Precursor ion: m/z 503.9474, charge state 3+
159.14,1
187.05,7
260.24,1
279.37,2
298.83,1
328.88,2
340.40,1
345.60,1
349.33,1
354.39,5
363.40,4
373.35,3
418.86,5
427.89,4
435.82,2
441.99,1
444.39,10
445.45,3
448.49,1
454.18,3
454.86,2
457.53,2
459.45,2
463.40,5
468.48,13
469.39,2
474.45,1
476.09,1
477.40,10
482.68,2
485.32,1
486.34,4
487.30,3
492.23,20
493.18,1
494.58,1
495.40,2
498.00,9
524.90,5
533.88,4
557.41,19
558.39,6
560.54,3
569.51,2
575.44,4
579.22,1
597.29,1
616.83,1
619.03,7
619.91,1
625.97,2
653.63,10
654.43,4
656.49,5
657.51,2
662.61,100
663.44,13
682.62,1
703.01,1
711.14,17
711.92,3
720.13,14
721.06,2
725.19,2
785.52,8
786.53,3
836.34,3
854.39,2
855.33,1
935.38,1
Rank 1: ADSSHVQEVLALLK, probability 99%
Modified residues: none; Formula: C66H112N18O22; Monoisotopic mass: 1508.8199 Da; Mass error: +0.3 ppm; Matched intensity: 68%; Bond coverage: 10 of 13; Precursor neutral mass: 1508.820 Da; Residues whose order the peaks leave open: H5-V6, L12-K14
Fragment annotation:
- 187.05: b2
- 328.88: y6²⁺
- 363.40: b7²⁺
- 373.35: y3
- 427.89: b8²⁺
- 444.39: y4
- 445.45: y4 iso1
- 457.53: y8²⁺
- 468.48: b9-H2O²⁺
- 477.40: b9²⁺
- 533.88: b10²⁺
- 557.41: y5
- 558.39: y5 iso1
- 569.51: b11²⁺
- 575.44: y10²⁺
- 619.03: y11²⁺
- 653.63: y12-H2O²⁺
- 656.49: y6
- 657.51: y6 iso1
- 662.61: y12²⁺
- 711.14: y13-H2O²⁺
- 720.13: y13²⁺
- 785.52: y7
- 786.53: y7 iso1
- 836.34: b8-H2O
- 854.39: b8
- 855.33: b8 iso1

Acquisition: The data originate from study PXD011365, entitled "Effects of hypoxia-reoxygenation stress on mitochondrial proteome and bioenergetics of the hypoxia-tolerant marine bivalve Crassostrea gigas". The specimen is from Magallana gigas. Sample conditions: material: gill mitochondria; extract: phosphoprotein-enriched mitochondrial proteins. The digestion used trypsin. Fragments were measured at unit resolution, so match them within 0.5 m/z.